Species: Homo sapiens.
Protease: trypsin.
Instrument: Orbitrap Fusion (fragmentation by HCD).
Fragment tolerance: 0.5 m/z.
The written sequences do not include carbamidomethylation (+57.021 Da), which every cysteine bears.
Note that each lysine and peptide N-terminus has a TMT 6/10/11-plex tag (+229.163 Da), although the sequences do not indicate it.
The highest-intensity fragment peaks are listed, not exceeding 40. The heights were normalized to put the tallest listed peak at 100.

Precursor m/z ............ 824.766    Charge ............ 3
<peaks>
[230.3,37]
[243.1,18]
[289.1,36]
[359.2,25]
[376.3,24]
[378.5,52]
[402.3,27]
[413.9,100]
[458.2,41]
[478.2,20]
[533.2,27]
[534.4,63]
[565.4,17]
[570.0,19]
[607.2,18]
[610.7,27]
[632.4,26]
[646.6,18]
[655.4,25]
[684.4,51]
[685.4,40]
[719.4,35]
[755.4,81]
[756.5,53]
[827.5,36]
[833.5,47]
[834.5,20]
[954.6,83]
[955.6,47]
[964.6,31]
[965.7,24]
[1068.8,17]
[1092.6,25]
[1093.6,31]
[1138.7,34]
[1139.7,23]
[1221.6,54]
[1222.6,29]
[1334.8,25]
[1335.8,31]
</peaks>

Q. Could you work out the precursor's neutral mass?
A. By the relation M = (m/z − 1.00728) × 3, M is 2471.276 Da.

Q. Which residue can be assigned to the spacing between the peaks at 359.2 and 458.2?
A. gap=99.0; residue=valine (V); residue mass=99.1

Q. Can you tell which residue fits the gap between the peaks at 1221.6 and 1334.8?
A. The difference is 113.2, which corresponds to leucine or isoleucine (L/I), residue mass 113.1.

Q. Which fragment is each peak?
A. 289.1: y3+; 402.3: y4+; 533.2: y5+; 632.4: y6+; 719.4: y7+; 833.5: y8+; 964.6: y9+; 1221.6: y11+; 1334.8: y12+; 359.2: b1+; 458.2: b2+; 684.4: b4+; 755.4: b5+; 413.9: b6++; 954.6: b7+; 1138.7: b9+; 570.0: b9++; 1092.6: y10+ or b18++; 834.5: y8+ M+1; 955.6: b7+ M+1; 965.7: y9+ M+1; 1139.7: b9+ M+1; 1222.6: y11+ M+1

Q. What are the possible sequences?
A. EVPEAAQLALEQMNSVMLGGR, probability 99%

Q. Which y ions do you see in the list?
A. y3, y4, y5, y6, y7, y8, y9, y11 and y12.

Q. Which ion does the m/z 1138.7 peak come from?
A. mz=1138.7; ion=b9+; description=the first 9 residues (EVPEAAQLA), charge 1+